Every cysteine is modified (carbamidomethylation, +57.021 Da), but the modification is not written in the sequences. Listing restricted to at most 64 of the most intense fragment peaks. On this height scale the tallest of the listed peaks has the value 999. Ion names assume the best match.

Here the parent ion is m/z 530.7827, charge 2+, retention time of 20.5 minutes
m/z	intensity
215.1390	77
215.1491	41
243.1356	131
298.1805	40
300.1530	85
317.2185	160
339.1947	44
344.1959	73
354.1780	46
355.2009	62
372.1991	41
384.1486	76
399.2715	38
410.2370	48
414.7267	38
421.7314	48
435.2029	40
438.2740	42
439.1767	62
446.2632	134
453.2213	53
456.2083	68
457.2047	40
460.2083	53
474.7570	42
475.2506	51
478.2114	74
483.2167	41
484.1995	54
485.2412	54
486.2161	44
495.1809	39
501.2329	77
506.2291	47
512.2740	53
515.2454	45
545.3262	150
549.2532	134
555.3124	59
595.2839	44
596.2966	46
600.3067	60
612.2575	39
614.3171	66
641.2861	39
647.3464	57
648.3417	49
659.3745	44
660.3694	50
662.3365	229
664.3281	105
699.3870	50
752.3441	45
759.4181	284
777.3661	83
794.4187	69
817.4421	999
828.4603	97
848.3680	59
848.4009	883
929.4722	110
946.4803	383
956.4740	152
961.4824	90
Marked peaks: y4 (478.2114), y5 (549.2532), y6 (662.3365), y7 (777.3661), y8 (848.4009), y9 (961.4824), y4-H2O (460.2083)
Matches:
#1 VIADIADSEK - 99%
PTMs: none
Error: +5.7 ppm
Matched intensity: 23%
Bonds covered: 6 of 9
Protein match: tRNA threonylcarbamoyladenosine biosynthesis protein TsaE (BruAb1_2075, Q57AG0)
Location: 350-359
Precursor neutral mass: 1059.551 Da
Likely interfering peptide: LEGTNVELGK (2+, m/z 530.29): b2 (243.1356), y3 (317.2185), y4 (446.2632), b5 (515.2454), y5 (545.3262), b6 (614.3171), y6 (659.3745), y8 (817.4421), y9 (946.4803)

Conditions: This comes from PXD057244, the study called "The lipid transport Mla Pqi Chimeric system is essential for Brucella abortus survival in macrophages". The sample material stems from Brucella abortus. The sample: material: cell lysate; extract: Strep-tag affinity pull-down of MpcA (MagStrep XT beads). Digest: trypsin. Instrument = timsTOF Pro.